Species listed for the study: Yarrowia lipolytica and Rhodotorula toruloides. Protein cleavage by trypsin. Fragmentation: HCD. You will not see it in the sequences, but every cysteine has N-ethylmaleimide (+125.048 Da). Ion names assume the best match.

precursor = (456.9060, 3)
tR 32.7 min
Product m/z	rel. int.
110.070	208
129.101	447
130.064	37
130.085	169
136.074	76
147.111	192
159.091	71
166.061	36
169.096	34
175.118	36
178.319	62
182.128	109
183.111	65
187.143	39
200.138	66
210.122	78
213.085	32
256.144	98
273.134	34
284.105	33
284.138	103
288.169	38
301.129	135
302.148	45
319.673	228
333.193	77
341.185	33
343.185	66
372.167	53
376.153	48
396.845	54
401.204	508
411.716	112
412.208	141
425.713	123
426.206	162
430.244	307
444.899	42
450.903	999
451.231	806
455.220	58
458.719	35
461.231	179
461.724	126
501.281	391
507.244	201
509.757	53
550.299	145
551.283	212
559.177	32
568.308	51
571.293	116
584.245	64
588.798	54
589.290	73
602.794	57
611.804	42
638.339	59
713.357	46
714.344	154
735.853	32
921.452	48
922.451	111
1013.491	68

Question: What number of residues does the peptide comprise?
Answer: Residue count: 11.

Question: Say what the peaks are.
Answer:
mz,ion
147.11,y(1)
333.19,y(2)
430.24,y(3)
501.28,y(4)
638.34,y(5)
319.67,y(5) 2+
401.20,y(6) 2+
458.72,y(7) 2+
1013.49,y(8)
507.24,y(8) 2+
571.29,y(9) 2+
568.31,b(5)
611.80,b(10) 2+
129.10,y(1)-H2O
130.09,y(1)-NH3
210.12,b(2)-H2O
550.30,b(5)-H2O
551.28,b(5)-NH3
713.36,b(6)-H2O
714.34,b(6)-NH3
425.71,b(7)-H2O 2+
426.21,b(7)-NH3 2+
921.45,b(8)-H2O
461.23,b(8)-H2O 2+
461.72,b(8)-NH3 2+
509.76,b(9)-H2O 2+
602.79,b(10)-H2O 2+
200.14,a(2)
450.90,precursor-H2O 3+
451.23,precursor-NH3 3+
169.10,AP internal
213.09,PD internal
256.14,PW-CO internal
273.13,YH-CO internal
284.14,PW internal
301.13,YH internal
372.17,YHA internal
584.25,PDYHA internal
110.07,immonium H
136.07,immonium Y
159.09,immonium W

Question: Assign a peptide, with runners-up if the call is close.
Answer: QVKPDYHAPWK - near certain

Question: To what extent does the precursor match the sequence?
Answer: The calculated m/z equals 456.9068; accordingly, the error equals -1.8 ppm.

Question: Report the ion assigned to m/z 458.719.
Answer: Identity of m/z 458.719: y(7) 2+ - the last 7 residues (DYHAPWK), charge 2+.

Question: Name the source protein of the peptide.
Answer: Pre-mRNA-splicing factor PRP46 (RHTO0S_04e08966g, A0A061AQC3, Rhodotorula toruloides), residues 136 to 146 (shared; other genes: 2).